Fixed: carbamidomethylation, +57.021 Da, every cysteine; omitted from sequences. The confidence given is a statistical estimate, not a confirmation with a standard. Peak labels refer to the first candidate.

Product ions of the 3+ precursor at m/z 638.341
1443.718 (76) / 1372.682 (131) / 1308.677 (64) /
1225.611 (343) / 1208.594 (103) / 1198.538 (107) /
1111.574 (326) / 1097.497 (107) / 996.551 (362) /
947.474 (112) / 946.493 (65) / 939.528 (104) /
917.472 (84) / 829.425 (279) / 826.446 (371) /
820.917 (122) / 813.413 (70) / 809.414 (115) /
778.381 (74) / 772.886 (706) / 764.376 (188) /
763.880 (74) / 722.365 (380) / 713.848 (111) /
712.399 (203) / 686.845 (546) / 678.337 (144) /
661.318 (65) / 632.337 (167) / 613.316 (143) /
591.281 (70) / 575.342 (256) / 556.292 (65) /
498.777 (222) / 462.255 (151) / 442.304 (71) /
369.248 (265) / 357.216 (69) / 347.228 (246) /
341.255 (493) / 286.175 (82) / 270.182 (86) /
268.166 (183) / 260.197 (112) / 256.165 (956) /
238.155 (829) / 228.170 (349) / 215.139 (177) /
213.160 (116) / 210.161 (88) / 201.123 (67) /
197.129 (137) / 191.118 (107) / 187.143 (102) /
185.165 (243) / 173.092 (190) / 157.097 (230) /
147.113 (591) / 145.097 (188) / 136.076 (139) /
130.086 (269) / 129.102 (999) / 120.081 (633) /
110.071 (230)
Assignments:
110.071: immonium H
120.081: immonium F
129.102: a1
130.086: y1-NH3
145.097: int. TA-CO
147.113: y1
157.097: b1
173.092: int. TA
185.165: int. VI-CO
187.143: int. IT-CO
197.129: int. IT-H2O
201.123: int. SL
213.160: int. VI
215.139: int. IT
228.170: a2
238.155: b2-H2O
256.165: b2
260.197: y2
268.166: int. ITA-H2O
286.175: int. ITA
341.255: a3
347.228: y3
369.248: b3
462.255: y4
498.777: y9++
556.292: y10++
575.342: y5
613.316: y11++
632.337: prec-H2O+++
678.337: y12-NH3++
686.845: y12++
712.399: y6
713.848: y13-NH3++
722.365: y13++
763.880: y14-H2O++
764.376: y14-NH3++
772.886: y14++
809.414: y7-NH3
820.917: y15-NH3++
826.446: y7
829.425: y15++
917.472: b8
939.528: y8
996.551: y9
1111.574: y10
1208.594: y11-NH3
1225.611: y11
1372.682: y12
1443.718: y13
Proposed peptides:
- [+27.9949]-KVITAFNDGLNHLDSLK, likely
- K[+27.9949]VITAFNDGLNHLDSLK, long shot
Localization is not certain.

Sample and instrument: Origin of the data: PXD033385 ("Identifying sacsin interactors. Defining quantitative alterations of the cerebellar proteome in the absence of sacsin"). Species in the dataset: Homo sapiens and Mus musculus. Recorded for this sample: strain: C57BL/6; material: cerebellum; genotype: wild type; extract: whole tissue lysate (8 M urea); method: Orbitrap Exploris 480. Protein digestion was performed with trypsin. For these spectra the fragmentation method was HCD.